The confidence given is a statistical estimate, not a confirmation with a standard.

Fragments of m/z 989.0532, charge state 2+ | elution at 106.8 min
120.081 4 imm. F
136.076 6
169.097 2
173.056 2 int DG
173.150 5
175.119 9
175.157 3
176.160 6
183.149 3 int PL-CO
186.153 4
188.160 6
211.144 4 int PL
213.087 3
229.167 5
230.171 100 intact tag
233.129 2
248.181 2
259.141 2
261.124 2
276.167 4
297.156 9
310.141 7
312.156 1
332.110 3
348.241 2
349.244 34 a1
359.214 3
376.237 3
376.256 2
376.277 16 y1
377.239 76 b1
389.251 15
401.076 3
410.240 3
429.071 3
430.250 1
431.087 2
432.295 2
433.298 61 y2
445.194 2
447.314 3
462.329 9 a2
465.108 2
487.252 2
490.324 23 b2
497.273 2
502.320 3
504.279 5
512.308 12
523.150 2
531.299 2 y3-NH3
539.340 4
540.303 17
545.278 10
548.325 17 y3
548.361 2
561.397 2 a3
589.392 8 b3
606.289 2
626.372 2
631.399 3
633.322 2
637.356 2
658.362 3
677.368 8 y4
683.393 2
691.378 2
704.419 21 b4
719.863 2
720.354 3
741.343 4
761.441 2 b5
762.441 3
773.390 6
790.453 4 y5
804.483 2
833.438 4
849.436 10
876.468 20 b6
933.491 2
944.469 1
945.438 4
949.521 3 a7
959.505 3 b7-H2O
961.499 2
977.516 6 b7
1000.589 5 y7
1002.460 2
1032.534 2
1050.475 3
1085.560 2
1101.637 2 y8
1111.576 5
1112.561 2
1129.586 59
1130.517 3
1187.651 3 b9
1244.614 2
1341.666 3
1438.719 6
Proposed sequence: (tmt)-FIVDGDTPLIEN(deam)GK(tmt)
Reliability: high
Mods: a TMT 6/10/11-plex tag on the N-terminus, deamidation on N12 and a TMT 6/10/11-plex tag on K14; Bonds covered: 12 of 13; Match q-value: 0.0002; Protein: Unconventional myosin-Id (Myo1d, Q5SYD0); Protein's organism: Mus musculus; Residues whose order the peaks leave open: P8-L9

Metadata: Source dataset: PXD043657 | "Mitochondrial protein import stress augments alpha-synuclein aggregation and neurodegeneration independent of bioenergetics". organism=Mus musculus. Conditions of this sample: material: spinal cord, Triton X-100 insoluble fraction; extract: 0.5% Triton X-100 insoluble fraction. The peptides come from proteins digested with trypsin. MS used: Orbitrap Fusion Lumos.